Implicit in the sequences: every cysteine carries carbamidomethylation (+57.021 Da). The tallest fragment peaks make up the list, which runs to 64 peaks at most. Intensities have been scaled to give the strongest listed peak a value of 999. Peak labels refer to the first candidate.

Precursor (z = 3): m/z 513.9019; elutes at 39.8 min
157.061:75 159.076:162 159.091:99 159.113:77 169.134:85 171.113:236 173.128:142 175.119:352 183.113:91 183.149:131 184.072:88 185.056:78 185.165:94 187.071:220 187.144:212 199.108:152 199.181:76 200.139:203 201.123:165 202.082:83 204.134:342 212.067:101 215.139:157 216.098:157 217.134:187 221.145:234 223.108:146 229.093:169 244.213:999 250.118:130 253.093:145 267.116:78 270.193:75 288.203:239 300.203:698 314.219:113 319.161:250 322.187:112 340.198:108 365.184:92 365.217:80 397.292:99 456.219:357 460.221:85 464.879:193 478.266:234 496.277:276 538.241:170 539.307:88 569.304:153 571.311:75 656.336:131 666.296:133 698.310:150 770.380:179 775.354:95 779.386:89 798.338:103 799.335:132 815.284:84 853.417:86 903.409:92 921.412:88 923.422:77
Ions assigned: y(2)+ +GK at 204.134, y(3)+ +D at 319.161, y(4)+ +H at 456.219, y(5)+ +I at 569.304, y(6)+ +S at 656.336, y(7)+ +N at 770.380, y(12)+++ at 464.879, b(4)+ at 460.221, y(8)-CH4SO+ at 853.417, a(2)+ at 217.134
Interpretation: FPTNYM[+15.9949]NSIHDGK, very high
Modified residues: oxidation on M6
Theoretical neutral mass: 1538.6824 Da
Precursor mass error: +1.0 ppm
Explained intensity: 19%
Bonds covered: 8 of 12
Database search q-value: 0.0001
Taxon: Entamoeba histolytica
Order not fixed by the main ion series: P2-N4, Y5-M6, G12-K13

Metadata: Sample from Entamoeba histolytica HM-1:IMSS. Sample details: strain: HM-1:IMSS; material: trophozoites; genotype: HA-EhRacM overexpression; treatment: DSP crosslinking; medium: BIS medium; extract: anti-HA co-immunoprecipitation eluate. The proteins underwent trypsin digestion. These spectra were measured on Orbitrap Fusion Lumos.